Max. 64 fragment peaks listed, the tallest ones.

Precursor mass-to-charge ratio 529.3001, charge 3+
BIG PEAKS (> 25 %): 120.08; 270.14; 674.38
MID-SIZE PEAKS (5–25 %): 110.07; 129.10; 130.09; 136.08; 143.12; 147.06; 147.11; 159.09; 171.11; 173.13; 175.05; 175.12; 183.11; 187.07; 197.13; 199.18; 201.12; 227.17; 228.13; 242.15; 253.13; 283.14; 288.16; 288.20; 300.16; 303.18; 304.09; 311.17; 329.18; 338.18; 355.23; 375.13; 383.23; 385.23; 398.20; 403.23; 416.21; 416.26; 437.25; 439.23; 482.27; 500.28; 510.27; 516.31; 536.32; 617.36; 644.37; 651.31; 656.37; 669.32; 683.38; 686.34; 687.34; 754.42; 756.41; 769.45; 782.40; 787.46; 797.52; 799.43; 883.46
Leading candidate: (carb)-KQSLGELIGTLNAAK - 99%
Modified residues: carbamylation on the N-terminus
Chemical formula: C68H120N20O23
Share of listed intensity explained: 41%
Cleavages seen: 8 of 14
Protein's organism: Homo sapiens
Assignments: y1-H2O = 129.10, y1-NH3 = 130.09, y1 = 147.11, y2-NH3 = 201.12, b2-NH3 = 283.14, y7-NH3(2+) = 329.18, y8-H2O(2+) = 385.23, y4 = 403.23, b4-H2O = 482.27, b4 = 500.28, y5 = 516.31, y6 = 617.36, y7-H2O = 656.37, b6-NH3 = 669.32, y7 = 674.38, b6 = 686.34, y8-H2O = 769.45, b7-NH3 = 782.40, y8 = 787.46, b7 = 799.43

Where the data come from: The sample was sourced from Homo sapiens. Sample conditions: material: glioblastoma cell line cells. Fragmented using HCD.